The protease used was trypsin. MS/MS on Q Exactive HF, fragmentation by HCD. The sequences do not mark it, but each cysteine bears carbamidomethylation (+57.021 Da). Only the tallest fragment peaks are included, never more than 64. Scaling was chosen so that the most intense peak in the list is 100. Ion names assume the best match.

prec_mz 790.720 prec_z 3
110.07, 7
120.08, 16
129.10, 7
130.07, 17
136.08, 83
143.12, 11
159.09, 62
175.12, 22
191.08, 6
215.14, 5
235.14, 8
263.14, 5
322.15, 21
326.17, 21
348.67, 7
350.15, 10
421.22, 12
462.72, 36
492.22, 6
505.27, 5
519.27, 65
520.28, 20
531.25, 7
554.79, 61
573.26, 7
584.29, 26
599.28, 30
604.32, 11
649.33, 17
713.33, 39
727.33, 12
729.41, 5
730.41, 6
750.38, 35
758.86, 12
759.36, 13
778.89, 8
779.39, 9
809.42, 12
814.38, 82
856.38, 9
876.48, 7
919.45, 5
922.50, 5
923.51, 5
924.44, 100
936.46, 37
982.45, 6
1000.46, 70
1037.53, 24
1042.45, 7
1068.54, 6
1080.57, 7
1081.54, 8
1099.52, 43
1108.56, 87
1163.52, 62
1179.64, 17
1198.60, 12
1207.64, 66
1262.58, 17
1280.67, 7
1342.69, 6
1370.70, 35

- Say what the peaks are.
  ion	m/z
y1+ +R	175.12
y2+ +M[Oxidation]	322.15
y3+ +V	421.22
y4+ +Y	584.29
y5+ +E	713.33
y6+ +T	814.38
y7+ +W	1000.46
y8+ +Y	1163.52
y9+ +V	1262.58
b5+	599.28
b6++ +P	348.67
b7+ +L	809.42
b8+ +D	924.44
b8++	462.72
b9+ +L	1037.53
b9++	519.27
b10+ +A	1108.56
b10++	554.79
b11+ +V	1207.64
b11++	604.32
b12+ +Y	1370.70
b13++ +W	778.89
y5-CH4SO+	649.33
y6-CH4SO+	750.38
y7-CH4SO+	936.46
y7-H2O+	982.45
y8-CH4SO+	1099.52
y8-H2O++	573.26
a10+	1080.57
a11+	1179.64
internal VY-CO	235.14
internal VY	263.14
internal PLD	326.17
internal YW	350.15
imm. Y	136.08
imm. W	159.09
b13++ isotope	779.39

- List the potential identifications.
  DRPTEPLDLAVYWTEYVM[Oxidation]R - very high

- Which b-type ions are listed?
  b5, b6, b7, b8, b9, b10, b11, b12 and b13.

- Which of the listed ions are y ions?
  y1, y2, y3, y4, y5, y6, y7, y8 and y9.

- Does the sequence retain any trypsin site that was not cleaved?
  The peptide contains none.